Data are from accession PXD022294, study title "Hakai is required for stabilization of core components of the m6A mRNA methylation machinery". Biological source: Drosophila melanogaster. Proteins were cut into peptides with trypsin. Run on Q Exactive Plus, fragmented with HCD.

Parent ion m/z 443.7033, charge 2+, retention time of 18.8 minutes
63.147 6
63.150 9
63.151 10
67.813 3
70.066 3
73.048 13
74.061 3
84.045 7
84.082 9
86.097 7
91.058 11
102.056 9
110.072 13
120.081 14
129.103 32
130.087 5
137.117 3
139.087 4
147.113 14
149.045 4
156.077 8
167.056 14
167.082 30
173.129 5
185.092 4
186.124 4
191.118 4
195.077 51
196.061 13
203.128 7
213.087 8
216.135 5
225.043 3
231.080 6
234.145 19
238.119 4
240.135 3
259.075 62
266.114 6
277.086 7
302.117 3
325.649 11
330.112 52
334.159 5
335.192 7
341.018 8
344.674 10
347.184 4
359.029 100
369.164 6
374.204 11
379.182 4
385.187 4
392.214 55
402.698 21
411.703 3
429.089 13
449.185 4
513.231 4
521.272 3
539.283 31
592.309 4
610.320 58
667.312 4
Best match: EM[+15.9949]AFGTSK
Reliability: very strong
PTMs: oxidation on M2; Elemental formula: C37H59N9O14S; Error: +2.1 ppm; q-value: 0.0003; Residues whose order the peaks leave open: none
Annotated peaks: 259.075 = b2-H2O, 610.320 = y6, 392.214 = y4, 330.112 = b3-H2O, 129.103 = y1-H2O, 539.283 = y5, 234.145 = y2, 120.081 = Imm-F, 147.113 = y1, 374.204 = y4-H2O, 102.056 = a1, 84.082 = Imm-K-NH3, 213.087 = b2-CH4SO, 84.045 = Imm-E-H2O, 335.192 = y3, 277.086 = b2, 216.135 = y2-H2O, 130.087 = y1-NH3, 347.184 = y7-CH4SO++, 379.182 = y7++, 592.309 = y6-H2O, 74.061 = Imm-T, 411.703 = precursor-CH4SO++, 521.272 = y5-H2O